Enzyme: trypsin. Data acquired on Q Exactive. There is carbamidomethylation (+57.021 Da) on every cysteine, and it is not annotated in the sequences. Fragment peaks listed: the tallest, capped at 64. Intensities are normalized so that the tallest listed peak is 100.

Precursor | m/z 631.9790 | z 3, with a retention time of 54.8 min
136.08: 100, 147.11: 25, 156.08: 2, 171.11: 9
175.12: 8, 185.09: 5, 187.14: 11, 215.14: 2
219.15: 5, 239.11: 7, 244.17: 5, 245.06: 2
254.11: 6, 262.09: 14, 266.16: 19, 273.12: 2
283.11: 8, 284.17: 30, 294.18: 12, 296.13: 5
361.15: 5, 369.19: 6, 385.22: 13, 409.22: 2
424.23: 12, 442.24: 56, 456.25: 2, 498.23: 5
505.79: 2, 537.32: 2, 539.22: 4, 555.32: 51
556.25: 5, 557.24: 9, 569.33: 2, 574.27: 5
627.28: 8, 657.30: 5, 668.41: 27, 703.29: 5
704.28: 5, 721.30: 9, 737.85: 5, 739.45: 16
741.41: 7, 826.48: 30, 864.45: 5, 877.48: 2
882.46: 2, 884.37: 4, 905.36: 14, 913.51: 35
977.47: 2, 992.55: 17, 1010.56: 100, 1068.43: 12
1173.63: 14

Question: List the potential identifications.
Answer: LGMGTNM[Oxidation]YPSSALLGTHK
Conf.: very likely

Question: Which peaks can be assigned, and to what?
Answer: 136.08 is imm Y, 147.11 is y1, 171.11 is b2, 185.09 is int PS, 239.11 is int TH, 262.09 is int NM[Oxidation], 266.16 is y2-H2O, 273.12 is int GTN, 284.17 is y2, 296.13 is int GTH, 385.22 is y3, 409.22 is int LGTH, 424.23 is y4-H2O, 442.24 is y4, 456.25 is int PSSAL, 505.79 is y10++, 537.32 is y5-H2O, 555.32 is y5, 556.25 is b6-H2O, 557.24 is b6-NH3, 569.33 is int PSSALL, 574.27 is b6, 657.30 is b7-CH4SO, 668.41 is y6, 703.29 is b7-H2O, 704.28 is b7-NH3, 721.30 is b7, 739.45 is y7, 826.48 is y8, 884.37 is b8, 913.51 is y9, 992.55 is y10-H2O, 1010.56 is y10, 1173.63 is y11

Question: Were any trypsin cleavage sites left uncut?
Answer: Zero.

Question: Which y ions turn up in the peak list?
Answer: y1, y2, y3, y4, y5, y6, y7, y8, y9, y10 and y11.

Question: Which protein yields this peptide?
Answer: ATPase 2, plasma membrane-type (AHA2, P19456), residues 525 to 542; number of other genes with the same peptide: 2.